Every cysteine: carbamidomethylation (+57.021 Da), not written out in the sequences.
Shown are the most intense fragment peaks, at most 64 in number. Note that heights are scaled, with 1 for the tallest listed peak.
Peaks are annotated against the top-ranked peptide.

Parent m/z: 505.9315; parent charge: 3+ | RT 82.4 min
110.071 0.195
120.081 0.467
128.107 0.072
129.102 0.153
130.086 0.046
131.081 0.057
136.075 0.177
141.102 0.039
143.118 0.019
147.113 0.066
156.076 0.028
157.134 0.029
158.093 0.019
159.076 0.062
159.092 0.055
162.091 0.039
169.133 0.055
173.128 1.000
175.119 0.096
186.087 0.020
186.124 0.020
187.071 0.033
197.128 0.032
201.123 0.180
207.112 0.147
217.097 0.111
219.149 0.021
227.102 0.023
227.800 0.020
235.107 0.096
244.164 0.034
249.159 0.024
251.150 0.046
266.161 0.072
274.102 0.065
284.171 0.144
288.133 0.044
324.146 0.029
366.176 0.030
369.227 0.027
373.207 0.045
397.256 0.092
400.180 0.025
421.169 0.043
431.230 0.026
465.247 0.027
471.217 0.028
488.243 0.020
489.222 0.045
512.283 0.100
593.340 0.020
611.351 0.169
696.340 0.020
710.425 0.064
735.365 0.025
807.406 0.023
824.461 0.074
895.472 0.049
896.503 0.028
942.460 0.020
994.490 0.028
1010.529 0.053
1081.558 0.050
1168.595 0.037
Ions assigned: 110.071 is immonium H | 120.081 is immonium F | 129.102 is y1-18 | 130.086 is y1-17 | 131.081 is internal SA-28 | 147.113 is y1 | 158.093 is internal AN-28 | 159.076 is internal SA | 173.128 is a2 | 186.087 is internal AN | 187.071 is internal AD | 201.123 is b2 | 207.112 is internal FS-28 | 217.097 is internal FS-18 | 235.107 is internal FS | 251.150 is internal LH | 266.161 is y2-18 | 274.102 is internal SAD | 284.171 is y2 | 366.176 is internal DLH | 397.256 is y3 | 400.180 is internal DANV | 421.169 is internal FSAD | 465.247 is internal VDLH | 512.283 is y4 | 593.340 is y5-18 | 611.351 is y5 | 710.425 is y6 | 824.461 is y7 | 1010.529 is y9 | 1081.558 is y10 | 1168.595 is y11
Plausible peptides: {"TVFSADANVVDLHK": "99%"}
PTMs: none; Chemical formula: C67H106N18O22; Theoretical neutral mass: 1514.7729 Da; Explained intensity: 75%; Source protein: DNA replication complex GINS protein PSF3 (Gins3, Q9CY94); Residues the ladder does not order: T1-V2, D6-A7

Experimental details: The sample was sourced from Mus musculus. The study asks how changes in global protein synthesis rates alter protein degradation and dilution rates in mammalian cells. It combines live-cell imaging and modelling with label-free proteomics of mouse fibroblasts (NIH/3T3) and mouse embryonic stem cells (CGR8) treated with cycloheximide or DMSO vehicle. Protease for the digest: trypsin. Setup: Orbitrap Exploris 480, HCD.